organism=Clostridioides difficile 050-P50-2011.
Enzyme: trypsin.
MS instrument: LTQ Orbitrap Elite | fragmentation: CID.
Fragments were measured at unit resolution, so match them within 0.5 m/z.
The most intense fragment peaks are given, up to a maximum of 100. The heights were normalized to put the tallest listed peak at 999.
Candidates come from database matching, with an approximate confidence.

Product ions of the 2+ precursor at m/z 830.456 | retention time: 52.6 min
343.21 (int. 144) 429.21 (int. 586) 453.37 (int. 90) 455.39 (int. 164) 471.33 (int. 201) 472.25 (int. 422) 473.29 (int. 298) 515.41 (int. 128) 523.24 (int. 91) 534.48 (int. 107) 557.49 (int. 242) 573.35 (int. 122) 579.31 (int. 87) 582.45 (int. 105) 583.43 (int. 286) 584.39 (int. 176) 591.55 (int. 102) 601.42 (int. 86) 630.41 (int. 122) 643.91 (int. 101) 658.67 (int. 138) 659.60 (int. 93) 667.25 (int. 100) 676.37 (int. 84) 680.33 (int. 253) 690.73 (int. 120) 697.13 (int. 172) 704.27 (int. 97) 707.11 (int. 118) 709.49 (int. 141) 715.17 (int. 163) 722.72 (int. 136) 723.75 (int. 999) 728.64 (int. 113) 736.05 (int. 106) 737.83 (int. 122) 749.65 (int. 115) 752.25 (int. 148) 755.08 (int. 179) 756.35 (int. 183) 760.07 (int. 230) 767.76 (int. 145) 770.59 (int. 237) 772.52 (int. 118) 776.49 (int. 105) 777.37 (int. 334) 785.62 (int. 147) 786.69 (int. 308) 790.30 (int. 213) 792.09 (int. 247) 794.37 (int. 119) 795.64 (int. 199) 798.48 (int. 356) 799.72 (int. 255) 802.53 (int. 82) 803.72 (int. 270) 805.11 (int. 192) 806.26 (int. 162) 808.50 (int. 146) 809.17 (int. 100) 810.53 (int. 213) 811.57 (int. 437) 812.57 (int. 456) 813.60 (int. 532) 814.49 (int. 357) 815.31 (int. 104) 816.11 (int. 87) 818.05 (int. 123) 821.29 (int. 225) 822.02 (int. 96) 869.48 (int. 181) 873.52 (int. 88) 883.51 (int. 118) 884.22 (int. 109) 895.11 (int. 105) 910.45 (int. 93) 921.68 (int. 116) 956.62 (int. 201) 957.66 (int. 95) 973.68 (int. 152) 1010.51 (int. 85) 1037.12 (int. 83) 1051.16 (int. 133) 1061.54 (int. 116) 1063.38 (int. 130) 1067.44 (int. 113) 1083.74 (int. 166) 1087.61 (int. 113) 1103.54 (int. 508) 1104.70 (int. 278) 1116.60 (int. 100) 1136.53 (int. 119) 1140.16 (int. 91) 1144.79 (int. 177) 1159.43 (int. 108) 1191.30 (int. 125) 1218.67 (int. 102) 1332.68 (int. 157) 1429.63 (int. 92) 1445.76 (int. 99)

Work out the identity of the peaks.
m/z 429.21: y4
m/z 770.59: y7 +NVK
m/z 869.48: y8 +V
m/z 956.62: y9 +S
m/z 1218.67: y11 +DF
m/z 1332.68: y12 +N
m/z 1445.76: y13 +I
m/z 723.75: y13++
m/z 704.27: b6
m/z 873.52: b8-NH3
m/z 676.37: a6
m/z 557.49: y5 or b5
m/z 1103.54: y10 or b10
m/z 957.66: y9 iso1

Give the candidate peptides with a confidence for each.
TIINDFSVNVKPGQK (99%)

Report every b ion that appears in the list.
b6.

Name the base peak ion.
It is y13++ at m/z 723.75: the last 13 residues (INDFSVNVKPGQK), charge 2+.

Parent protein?
ABC transporter multidrug-family ATP-binding/permease (SAMEA1402366_01021, A0AB74R0Y3), residues 382 to 396 (not unique: other genes encoding it, 1).